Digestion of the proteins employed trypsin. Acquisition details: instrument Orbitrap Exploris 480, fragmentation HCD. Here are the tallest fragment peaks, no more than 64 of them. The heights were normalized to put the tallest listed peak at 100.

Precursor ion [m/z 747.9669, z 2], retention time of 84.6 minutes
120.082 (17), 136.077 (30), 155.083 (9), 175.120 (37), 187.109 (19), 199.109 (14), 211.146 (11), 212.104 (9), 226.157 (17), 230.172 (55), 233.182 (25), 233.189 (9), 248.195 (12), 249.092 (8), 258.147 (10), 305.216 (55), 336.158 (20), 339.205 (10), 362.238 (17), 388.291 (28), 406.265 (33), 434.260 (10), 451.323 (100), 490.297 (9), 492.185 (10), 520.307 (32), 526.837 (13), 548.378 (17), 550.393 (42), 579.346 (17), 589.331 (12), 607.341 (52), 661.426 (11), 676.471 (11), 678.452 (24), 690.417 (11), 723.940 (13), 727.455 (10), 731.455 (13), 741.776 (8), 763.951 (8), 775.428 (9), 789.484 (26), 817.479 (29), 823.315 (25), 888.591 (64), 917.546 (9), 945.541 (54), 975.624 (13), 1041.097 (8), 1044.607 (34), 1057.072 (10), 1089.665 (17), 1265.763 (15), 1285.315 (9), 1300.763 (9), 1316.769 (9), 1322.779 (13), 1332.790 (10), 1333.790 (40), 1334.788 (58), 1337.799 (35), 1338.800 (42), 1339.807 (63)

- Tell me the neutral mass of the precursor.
  It is 1493.919 Da, since (m/z − 1.00728) × 2 gives that value.

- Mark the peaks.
  451.323 = y1 +K(+304.21), 550.393 = y2 +V, 678.452 = y3 +Q, 888.591 = y5 +PL, 975.624 = y6 +S, 1089.665 = y7 +N, 406.265 = b1 +(+304.21)-T, 520.307 = b2 +N, 607.341 = b3 +S, 817.479 = b5 +PL, 945.541 = b6 +Q, 1044.607 = b7 +V, 661.426 = y3-NH3, 589.331 = b3-H2O, 579.346 = a3, 789.484 = a5, 917.546 = a6, 339.205 = internal-PLQ, 305.216 = whole tag

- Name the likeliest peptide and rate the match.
  (+304.21)-TNSPLQVK(+304.21) - 0.99

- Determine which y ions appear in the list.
  y1, y2, y3, y5, y6 and y7.

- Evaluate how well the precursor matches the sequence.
  The theoretical value, m/z 747.9604, yields a relative error of +8.7 ppm.